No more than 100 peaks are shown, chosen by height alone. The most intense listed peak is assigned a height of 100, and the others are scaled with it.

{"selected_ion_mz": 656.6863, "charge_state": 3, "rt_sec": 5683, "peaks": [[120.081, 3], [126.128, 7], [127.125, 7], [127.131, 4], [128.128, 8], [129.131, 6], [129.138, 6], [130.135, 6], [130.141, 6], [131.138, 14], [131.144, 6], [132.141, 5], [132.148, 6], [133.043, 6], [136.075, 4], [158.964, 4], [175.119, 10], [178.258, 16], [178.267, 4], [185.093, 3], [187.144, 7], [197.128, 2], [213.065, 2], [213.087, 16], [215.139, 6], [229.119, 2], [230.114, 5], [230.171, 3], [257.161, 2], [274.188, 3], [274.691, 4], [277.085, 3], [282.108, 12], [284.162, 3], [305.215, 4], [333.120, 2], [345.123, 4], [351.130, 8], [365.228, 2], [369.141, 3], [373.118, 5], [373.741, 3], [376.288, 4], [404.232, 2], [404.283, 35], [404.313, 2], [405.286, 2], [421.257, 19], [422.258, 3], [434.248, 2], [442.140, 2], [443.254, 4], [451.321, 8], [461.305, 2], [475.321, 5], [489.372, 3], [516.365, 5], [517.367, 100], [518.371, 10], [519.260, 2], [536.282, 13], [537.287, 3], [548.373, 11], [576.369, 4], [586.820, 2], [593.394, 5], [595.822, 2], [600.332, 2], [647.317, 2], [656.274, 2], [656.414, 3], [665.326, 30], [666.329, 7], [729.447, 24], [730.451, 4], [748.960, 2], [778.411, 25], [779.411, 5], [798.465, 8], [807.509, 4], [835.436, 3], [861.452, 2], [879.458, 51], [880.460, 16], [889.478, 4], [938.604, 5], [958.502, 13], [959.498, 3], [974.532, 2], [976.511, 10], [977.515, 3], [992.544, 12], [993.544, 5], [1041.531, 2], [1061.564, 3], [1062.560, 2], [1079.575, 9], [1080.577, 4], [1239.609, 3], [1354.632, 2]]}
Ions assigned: imm F = 120.08; reporter ion = 126.13; reporter ion = 127.13; reporter ion = 127.13; reporter ion = 128.13; reporter ion = 129.13; reporter ion = 129.14; reporter ion = 130.14; reporter ion = 130.14; reporter ion = 131.14; reporter ion = 131.14; reporter ion = 132.14; reporter ion = 132.15; imm C(cam) = 133.04; y1 = 175.12; internal PD-CO = 185.09; internal LT-CO = 187.14; internal LT-H2O = 197.13; internal PD = 213.09; internal LT = 215.14; y2-NH3 = 257.16; y2 = 274.19; whole tag = 305.22; internal PDC[+57.0215] = 373.12; a1 = 376.29; y3-NH3 = 404.23; b1 = 404.28; b1 13C = 405.29; y3 = 421.26; y3 13C = 422.26; a2 = 489.37; b2 = 517.37; b2 13C = 518.37; y4-NH3 = 519.26; y4 = 536.28; y4 13C = 537.29; y5-H2O = 647.32; y5 = 665.33; y5 13C = 666.33; b4 = 729.45; b4 13C = 730.45; y6 = 778.41; y6 13C = 779.41; y7-H2O = 861.45; y7 = 879.46; y7 13C = 880.46; b5 = 889.48; b6-H2O = 958.50; b6-H2O 13C = 959.50; y8-H2O = 974.53; b6 = 976.51; b6 13C = 977.52; y8 = 992.54; y8 13C = 993.54; y9-H2O = 1061.56; y9-H2O 13C = 1062.56; y9 = 1079.58; y9 13C = 1080.58; y10 = 1239.61; y11 = 1354.63
Suggested sequence: [+304.2071]-VIPDC[+57.0215]SLTLEDFVR
Certainty: 99%
Alternative assignments: none in contention
Formula: C81[13C]7H143N19[15N]2O27S | Theoretical neutral mass: 1967.0359 Da | Bond coverage: 13 of 13 | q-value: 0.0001 | Protein: PHD finger protein 24 (Phf24, Q80TL4) | Species: Mus musculus

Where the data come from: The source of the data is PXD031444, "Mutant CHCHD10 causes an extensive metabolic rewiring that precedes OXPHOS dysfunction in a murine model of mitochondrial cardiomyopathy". The specimen is from Mus musculus. Recorded for this sample: material: heart. The peptides come from proteins digested with trypsin. Fragmentation was carried out by HCD, with Orbitrap Fusion Lumos as the instrument.